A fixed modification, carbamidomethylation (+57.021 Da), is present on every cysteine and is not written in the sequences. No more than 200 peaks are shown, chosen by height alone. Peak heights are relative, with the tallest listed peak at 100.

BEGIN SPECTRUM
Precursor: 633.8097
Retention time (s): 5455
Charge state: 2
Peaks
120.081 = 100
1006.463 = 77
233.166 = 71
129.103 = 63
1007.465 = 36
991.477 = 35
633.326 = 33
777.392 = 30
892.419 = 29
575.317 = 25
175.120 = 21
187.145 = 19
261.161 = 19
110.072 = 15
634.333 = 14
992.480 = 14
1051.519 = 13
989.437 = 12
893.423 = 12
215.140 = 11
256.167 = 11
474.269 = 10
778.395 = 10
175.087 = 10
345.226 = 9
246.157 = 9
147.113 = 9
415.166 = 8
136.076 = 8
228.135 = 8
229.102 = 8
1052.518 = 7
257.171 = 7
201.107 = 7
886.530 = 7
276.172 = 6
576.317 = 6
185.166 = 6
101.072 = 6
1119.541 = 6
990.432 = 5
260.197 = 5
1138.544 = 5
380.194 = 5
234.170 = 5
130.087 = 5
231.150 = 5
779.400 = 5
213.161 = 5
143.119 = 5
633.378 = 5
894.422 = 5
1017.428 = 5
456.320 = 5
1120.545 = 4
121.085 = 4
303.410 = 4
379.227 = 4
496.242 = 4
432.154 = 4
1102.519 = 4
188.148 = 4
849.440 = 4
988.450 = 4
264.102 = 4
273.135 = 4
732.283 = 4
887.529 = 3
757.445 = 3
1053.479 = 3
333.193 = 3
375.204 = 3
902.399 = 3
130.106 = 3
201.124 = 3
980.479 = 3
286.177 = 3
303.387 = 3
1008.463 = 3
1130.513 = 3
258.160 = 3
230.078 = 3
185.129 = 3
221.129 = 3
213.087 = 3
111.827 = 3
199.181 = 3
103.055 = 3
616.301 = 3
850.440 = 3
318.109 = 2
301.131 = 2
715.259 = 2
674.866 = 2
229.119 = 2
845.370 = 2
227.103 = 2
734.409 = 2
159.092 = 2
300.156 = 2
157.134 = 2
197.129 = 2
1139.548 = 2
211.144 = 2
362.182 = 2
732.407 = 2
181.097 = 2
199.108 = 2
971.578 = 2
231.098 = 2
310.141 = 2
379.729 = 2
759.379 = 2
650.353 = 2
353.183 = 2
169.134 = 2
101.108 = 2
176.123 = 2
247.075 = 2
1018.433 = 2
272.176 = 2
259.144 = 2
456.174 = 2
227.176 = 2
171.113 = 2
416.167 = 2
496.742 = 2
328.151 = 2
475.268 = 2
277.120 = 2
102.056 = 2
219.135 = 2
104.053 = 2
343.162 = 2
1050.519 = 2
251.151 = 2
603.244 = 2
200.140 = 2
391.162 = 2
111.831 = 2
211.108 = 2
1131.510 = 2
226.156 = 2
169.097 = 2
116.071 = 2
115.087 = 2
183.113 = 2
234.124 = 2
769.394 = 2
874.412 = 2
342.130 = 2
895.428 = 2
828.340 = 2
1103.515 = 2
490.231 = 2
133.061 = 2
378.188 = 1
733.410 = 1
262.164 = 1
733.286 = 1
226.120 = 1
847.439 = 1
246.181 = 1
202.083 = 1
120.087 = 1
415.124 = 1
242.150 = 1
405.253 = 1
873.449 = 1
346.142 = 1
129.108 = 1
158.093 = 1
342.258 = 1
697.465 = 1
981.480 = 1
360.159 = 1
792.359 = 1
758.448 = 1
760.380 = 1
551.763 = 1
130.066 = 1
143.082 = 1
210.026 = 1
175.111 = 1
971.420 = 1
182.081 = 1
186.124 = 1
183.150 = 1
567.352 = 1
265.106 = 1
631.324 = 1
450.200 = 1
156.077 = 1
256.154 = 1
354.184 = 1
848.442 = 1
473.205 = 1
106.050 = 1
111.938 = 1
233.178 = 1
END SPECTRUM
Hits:
- FLM(+15.99)QQINNN(+0.98)K | about even
- FLM(+15.99)QQIN(+0.98)NNK | less likely
- FLM(+15.99)QQINN(+0.98)NK | less likely
Positional isomers that this scan does not fully resolve.
Precursor neutral mass: 1265.605 Da
Fragment assignments (first sequence): 147.113 -> y1 | 490.231 -> y4 | 1006.463 -> y8 | 1119.541 -> y9 | 261.161 -> b2 | 777.392 -> b6 | 129.103 -> y1-H2O | 130.087 -> y1-NH3 | 473.205 -> y4-NH3 | 989.437 -> y8-NH3 | 551.763 -> y9-NH3²⁺ | 759.379 -> b6-H2O | 874.412 -> b7-NH3 | 988.450 -> b8-NH3 | 1102.519 -> b9-H2O | 233.166 -> a2 | 380.194 -> a3 | 101.072 -> immonium Q | 101.108 -> immonium K | 104.053 -> immonium M | 120.081 -> immonium F | 121.085 -> immonium F+i | 234.170 -> a2+i | 262.164 -> b2+i | 760.380 -> b6-H2O+i | 778.395 -> b6+i | 779.400 -> b6+2i | 990.432 -> y8-NH3+i | 1007.465 -> y8+i | 1008.463 -> y8+2i | 1103.515 -> b9-H2O+i | 1120.545 -> y9+i

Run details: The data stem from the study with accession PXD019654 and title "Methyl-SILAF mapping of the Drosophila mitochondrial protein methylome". The sample under study is from Drosophila melanogaster. The enzyme used for digestion was trypsin. Ion dissociation was performed by HCD.